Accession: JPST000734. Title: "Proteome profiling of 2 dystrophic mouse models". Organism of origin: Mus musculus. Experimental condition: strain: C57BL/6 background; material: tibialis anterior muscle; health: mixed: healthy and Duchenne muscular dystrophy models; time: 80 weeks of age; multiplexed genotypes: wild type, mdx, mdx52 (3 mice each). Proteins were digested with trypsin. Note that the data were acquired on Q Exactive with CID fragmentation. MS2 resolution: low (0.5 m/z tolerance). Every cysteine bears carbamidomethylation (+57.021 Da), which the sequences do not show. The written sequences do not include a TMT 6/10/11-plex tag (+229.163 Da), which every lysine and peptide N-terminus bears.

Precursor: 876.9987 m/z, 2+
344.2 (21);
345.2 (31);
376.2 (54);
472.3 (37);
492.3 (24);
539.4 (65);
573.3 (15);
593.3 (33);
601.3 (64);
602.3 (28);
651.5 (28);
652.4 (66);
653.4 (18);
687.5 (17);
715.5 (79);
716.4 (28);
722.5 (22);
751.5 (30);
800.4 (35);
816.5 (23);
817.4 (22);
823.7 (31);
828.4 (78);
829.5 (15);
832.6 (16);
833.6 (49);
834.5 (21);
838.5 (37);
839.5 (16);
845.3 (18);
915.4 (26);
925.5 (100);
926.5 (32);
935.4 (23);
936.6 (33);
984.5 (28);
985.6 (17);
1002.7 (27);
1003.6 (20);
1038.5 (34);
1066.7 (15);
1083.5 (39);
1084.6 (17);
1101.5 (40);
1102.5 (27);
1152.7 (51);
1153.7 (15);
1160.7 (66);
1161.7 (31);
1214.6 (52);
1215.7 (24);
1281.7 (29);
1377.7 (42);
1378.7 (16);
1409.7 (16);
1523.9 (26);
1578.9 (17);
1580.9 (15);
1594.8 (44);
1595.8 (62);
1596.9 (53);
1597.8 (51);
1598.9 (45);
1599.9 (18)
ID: NQENISSVLYK
Match confidence: low
Alternative assignments: NQENLSSVLYK, low
Matched peaks, taking the likeliest candidate:
- y1, 376.2
- y2, 539.4
- y3, 652.4
- y4, 751.5
- y5, 838.5
- y6, 925.5
- y7, 1038.5
- y8, 1152.7
- y9, 1281.7
- y10, 1409.7
- b1, 344.2
- b2, 472.3
- b3, 601.3
- b4, 715.5
- b5, 828.4
- b6, 915.4
- b8, 1101.5
- b9, 1214.6
- b10, 1377.7
- b7-H2O, 984.5
- a3, 573.3
- b3 isotope, 602.3
- y3 isotope, 653.4
- b4 isotope, 716.4
- b5 isotope, 829.5
- y5 isotope, 839.5
- y6 isotope, 926.5
- b7-H2O isotope, 985.6
- b8 isotope, 1102.5
- y8 isotope, 1153.7
- b9 isotope, 1215.7
- b10 isotope, 1378.7